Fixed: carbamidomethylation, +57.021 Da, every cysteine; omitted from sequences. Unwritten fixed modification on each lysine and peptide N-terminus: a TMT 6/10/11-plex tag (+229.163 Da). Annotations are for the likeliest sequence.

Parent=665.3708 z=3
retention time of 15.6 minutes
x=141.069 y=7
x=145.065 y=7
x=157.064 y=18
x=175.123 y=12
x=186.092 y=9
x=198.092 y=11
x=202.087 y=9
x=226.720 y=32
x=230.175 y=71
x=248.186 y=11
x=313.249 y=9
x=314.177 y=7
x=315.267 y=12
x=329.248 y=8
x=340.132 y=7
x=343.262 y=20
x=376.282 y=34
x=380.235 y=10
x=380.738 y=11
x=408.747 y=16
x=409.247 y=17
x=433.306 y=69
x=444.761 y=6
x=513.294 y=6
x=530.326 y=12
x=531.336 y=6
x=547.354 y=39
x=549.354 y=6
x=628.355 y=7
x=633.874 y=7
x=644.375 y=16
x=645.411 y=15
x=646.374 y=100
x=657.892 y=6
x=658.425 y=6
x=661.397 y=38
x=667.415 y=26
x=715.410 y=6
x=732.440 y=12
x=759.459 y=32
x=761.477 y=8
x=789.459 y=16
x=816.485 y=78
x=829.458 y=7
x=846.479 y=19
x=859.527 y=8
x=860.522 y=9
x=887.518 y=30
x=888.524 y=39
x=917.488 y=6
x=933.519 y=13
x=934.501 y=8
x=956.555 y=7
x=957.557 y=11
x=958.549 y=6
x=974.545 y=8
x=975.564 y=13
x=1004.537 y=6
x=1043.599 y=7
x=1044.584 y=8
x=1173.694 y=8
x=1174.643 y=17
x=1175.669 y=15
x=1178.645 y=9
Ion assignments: 145.07 [internal SG], 186.09 [internal AN], 202.09 [internal SGG], 230.18 [intact tag], 315.27 [a1], 343.26 [b1], 376.28 [y1], 433.31 [y2], 530.33 [y3-NH3], 531.34 [y3-NH3 isotope], 547.35 [y3], 628.36 [b4-H2O], 644.38 [y4-NH3], 646.37 [b4], 661.40 [y4], 715.41 [y5-NH3], 732.44 [y5], 759.46 [b5], 789.46 [y6], 816.49 [b6], 829.46 [y7-NH3], 846.48 [y7], 859.53 [a7], 860.52 [a7 isotope], 887.52 [b7], 933.52 [y8], 956.56 [b8-H2O], 974.55 [b8]
Call: LTSDLGASSSGGANNGK 99%
Molecular formula: C76[13C]8H142N22[15N]2O31 | Precursor error: +21.2 ppm | Share of listed intensity explained: 62% | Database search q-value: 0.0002 | Precursor neutral mass: 1993.091 Da | Residues whose order the peaks leave open: T2-D4

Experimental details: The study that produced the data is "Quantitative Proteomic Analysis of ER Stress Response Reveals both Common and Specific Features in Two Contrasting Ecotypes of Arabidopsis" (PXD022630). The origin of the sample is Arabidopsis thaliana. Proteins were subjected to digestion with trypsin. Fragment spectra were generated by HCD and measured on Q Exactive.